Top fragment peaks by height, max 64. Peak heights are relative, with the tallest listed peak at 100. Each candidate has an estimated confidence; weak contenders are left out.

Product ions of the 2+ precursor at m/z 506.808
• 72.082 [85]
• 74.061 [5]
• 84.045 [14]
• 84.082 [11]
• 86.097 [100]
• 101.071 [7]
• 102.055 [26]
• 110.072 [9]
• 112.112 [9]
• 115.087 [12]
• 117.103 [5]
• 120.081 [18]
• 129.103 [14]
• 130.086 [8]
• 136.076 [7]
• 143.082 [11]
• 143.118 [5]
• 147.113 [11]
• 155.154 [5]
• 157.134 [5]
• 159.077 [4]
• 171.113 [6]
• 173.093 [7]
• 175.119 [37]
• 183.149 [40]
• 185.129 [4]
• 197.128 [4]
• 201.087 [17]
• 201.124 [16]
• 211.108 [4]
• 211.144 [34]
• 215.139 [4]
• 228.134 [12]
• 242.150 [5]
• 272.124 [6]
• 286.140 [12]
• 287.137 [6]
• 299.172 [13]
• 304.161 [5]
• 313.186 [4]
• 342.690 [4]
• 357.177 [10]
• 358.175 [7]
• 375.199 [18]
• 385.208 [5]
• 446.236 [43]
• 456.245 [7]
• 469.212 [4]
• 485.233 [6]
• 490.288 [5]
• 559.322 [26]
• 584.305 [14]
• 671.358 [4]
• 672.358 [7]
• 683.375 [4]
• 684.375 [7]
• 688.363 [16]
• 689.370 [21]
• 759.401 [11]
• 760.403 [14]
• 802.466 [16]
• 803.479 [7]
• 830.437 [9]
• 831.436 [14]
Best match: [+26.0157]-LALQALTEK, probability 55%
Identified fragments: 86.097 [imm. L/I], 183.149 [a2], 211.144 [b2], 102.055 [imm. E], 802.466 [y7], 84.045 [imm. E-H2O], 129.103 [y1-H2O], 147.113 [y1], 84.082 [imm. K-NH3], 112.112 [a1], 130.086 [y1-NH3], 101.071 [imm. Q], 672.358 [y6-NH3], 74.061 [imm. T], 490.288 [y4], 313.186 [internal ALQ]

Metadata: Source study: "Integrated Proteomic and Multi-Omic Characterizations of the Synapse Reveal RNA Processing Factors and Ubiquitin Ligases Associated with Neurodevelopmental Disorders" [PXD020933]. Species listed for the study: Homo sapiens and Mus musculus. PSD fractionation (sucrose/Triton/deoxycholate) or antibody immunoprecipitation from cortex lysate; SDS-PAGE, gel slices trypsin-digested, peptides extracted, stage-tip desalting; nanoLC (EASY-nLC1200) on Q Exactive Plus Orbitrap. The proteins had been digested by trypsin. Fragment ions were generated by HCD.